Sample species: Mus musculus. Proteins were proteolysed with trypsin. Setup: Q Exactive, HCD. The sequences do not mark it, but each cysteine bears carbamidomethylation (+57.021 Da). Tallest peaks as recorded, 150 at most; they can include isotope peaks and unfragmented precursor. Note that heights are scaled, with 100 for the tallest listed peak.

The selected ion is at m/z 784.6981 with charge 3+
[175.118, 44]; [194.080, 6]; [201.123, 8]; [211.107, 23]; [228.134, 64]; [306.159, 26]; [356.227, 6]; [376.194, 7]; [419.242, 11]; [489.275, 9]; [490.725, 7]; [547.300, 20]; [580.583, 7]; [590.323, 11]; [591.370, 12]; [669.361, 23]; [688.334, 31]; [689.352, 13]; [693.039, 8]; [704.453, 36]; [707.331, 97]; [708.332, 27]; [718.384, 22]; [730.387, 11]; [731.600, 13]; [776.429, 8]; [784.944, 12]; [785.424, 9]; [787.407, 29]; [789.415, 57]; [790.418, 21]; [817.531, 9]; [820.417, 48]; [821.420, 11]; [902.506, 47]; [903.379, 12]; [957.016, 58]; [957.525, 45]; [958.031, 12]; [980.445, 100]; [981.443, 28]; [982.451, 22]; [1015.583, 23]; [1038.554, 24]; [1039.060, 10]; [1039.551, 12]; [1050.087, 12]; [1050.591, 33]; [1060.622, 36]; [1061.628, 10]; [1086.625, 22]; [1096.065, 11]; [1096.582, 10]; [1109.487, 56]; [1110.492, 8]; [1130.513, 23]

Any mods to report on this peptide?
Yes, the following: a diglycine remnant of ubiquitin on K4.

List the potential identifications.
VQLK(+114.04)DMGEDLECLCQIMR 0.99

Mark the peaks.
175.118 y1, 211.107 b2-NH3, 228.134 b2, 306.159 y2, 356.227 int. LK(+114.04), 419.242 y3, 490.725 y7++, 547.300 y4, 707.331 y5, 708.332 y5 13C, 820.417 y6, 821.420 y6 13C, 980.445 y7, 981.443 y7 13C, 982.451 y7 13C2, 1109.487 y8, 1110.492 y8 13C, 1130.513 b9

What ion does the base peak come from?
For m/z 980.445, the assignment is y7: the last 7 residues (CLCQIMR), charge 1+.

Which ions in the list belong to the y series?
y1, y2, y3, y4, y5, y6, y7 and y8.

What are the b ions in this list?
b2 and b9.

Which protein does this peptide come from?
Eukaryotic translation initiation factor 4 gamma 2 (Eif4g2, Q62448), residues 242 to 259.